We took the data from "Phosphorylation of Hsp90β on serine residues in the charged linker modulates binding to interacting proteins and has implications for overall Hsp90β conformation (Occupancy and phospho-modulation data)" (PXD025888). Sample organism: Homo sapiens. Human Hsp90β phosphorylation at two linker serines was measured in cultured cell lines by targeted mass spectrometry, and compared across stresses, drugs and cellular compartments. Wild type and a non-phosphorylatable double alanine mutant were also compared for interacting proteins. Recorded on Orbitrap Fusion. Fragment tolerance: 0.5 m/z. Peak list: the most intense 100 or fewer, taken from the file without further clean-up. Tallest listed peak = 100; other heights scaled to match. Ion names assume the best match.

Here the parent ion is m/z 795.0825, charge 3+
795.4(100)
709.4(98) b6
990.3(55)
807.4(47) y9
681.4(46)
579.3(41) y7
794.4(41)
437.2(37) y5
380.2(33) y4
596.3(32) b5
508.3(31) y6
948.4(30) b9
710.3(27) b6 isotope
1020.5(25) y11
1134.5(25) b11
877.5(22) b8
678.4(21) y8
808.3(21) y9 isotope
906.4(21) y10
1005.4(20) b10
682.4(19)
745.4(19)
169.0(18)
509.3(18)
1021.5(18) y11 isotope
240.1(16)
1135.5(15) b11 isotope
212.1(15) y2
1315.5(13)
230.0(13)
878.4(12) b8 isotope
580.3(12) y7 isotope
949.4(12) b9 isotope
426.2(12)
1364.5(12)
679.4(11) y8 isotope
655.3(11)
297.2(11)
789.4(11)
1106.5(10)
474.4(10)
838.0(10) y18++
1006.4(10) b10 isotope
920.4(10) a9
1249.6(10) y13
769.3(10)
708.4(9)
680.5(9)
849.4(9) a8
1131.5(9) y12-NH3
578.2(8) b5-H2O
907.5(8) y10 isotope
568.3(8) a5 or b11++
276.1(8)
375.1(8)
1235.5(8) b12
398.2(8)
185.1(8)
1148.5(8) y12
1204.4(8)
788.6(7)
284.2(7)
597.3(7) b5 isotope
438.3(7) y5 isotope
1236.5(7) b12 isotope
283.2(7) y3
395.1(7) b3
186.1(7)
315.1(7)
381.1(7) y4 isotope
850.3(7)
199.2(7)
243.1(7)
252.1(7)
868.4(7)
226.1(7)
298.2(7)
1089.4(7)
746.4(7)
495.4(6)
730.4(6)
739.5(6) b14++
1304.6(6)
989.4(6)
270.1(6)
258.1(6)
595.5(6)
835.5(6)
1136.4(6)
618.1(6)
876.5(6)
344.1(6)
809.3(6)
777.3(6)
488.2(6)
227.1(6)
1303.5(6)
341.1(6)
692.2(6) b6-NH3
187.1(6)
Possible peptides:
#1 R[+10.0083]VENSIPAAGETQNVEVAAGPAGK[+8.0142]	near certain
Elemental formula: C87[13C]12H165N25[15N]6O36 | Calculated monoisotopic mass: 2382.2258 Da | Precursor error: -0.1 ppm | Bond coverage: 18 of 23 | Protein: Spliceosome associated factor 3, U4/U6 recycling protein (SART3, Q15020) | Position in protein: 646-669 | Order not fixed by the main ion series: R1-E3, N4-S5, P7-A8, G23-K24